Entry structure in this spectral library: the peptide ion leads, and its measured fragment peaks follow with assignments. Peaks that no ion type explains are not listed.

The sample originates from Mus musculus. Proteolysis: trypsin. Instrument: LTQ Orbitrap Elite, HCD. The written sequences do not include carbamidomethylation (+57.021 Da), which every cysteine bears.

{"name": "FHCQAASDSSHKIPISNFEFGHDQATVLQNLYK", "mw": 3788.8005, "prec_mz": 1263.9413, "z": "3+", "productMz": [257.1394, 285.1347, 310.1765, 356.1927, 423.2608, 445.1658, 537.3027, 573.2215, 644.2599, 665.3608, 678.7888, 715.2979, 735.3322, 778.4448, 917.3569, 1049.5920, 1056.0142, 1161.0803, 1169.2350, 1177.6514, 1217.6123, 1228.4834, 1257.9270, 1258.2676, 1292.6787, 1307.0750, 1356.5737, 1437.2297, 1451.6478, 1469.6615, 1486.7626, 1633.8329], "y": [149, 999, 377, 135, 148, 447, 261, 199, 265, 234, 257, 186, 249, 253, 249, 144, 141, 908, 226, 246, 137, 146, 168, 585, 210, 188, 319, 184, 365, 310, 204, 151], "label": ["a(2)", "b(2)", "y(2)", "int(LQN)", "y(3)", "b(3)", "y(4)", "b(4)", "b(5)", "y(5)", "b(12)++", "b(6)", "b(13)++", "y(6)", "b(8)", "y(9)", "y(18)++", "y(20)++", "y(31)+++", "y(10)", "y(21)++", "b(11)", "parent-H2O+++", "parent-NH3+++", "y(11)", "b(23)++", "b(12)", "y(25)++", "b(13)-H2O", "b(13)", "y(13)", "y(14)"]}
Certainty: 99%

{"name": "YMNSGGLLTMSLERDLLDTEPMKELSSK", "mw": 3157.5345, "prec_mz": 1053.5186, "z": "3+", "productMz": [129.1021, 136.0755, 202.0820, 267.1162, 295.1113, 409.1550, 434.2602, 563.3024, 919.4875, 1002.5073, 1046.0330, 1047.8485, 1111.5555, 1149.5752, 1153.0667, 1162.0752, 1218.6177, 1264.6144, 1303.6674, 1332.1747, 1375.6980, 1424.2061, 1432.7201, 1433.2172], "y": [208, 583, 127, 999, 333, 140, 106, 138, 459, 120, 186, 233, 198, 268, 109, 428, 511, 150, 273, 375, 375, 201, 434, 968], "label": ["y(1)-H2O", "imm Y", "int(NS)", "a(2)", "b(2)", "b(3)", "y(4)", "y(5)", "y(8)", "y(17)++", "y(18)++", "parent-NH3+++", "y(19)++", "y(10)", "y(20)-H2O++", "y(20)++", "y(21)++", "y(11)", "y(23)++", "y(24)++", "y(25)++", "y(26)-NH3++", "y(26)++", "y(26)++ iso1"]}
Certainty: 99%

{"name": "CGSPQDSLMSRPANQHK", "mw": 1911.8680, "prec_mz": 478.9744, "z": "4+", "productMz": [129.1022, 133.0430, 147.1127, 218.0593, 226.1186, 266.1613, 284.1717, 287.0813, 305.0916, 341.1456, 402.1451, 469.2514, 525.7669, 526.2655, 530.2021, 534.7720, 582.3076, 591.3135, 625.8248, 626.3265, 634.8295, 645.2281, 683.3393, 683.8365, 692.3428, 694.3613, 714.2501, 732.2618], "y": [113, 42, 74, 83, 80, 56, 86, 43, 384, 155, 55, 305, 145, 165, 90, 999, 60, 397, 45, 62, 234, 95, 70, 80, 287, 79, 80, 59], "label": ["y(1)-H2O", "a(1)", "y(1)", "b(2)", "int(PQ)", "y(2)-H2O", "y(2)", "b(3)-H2O", "b(3)", "int(PQD)", "b(4)", "y(8)++", "y(9)-H2O++", "y(9)-H2O++ iso1", "b(5)", "y(9)++", "y(10)-H2O++", "y(10)++", "y(11)-H2O++", "y(11)-H2O++ iso1", "y(11)++", "b(6)", "y(12)-H2O++", "y(12)-NH3++", "y(12)++", "y(6)", "b(7)-H2O", "b(7)"]}
Certainty: 99%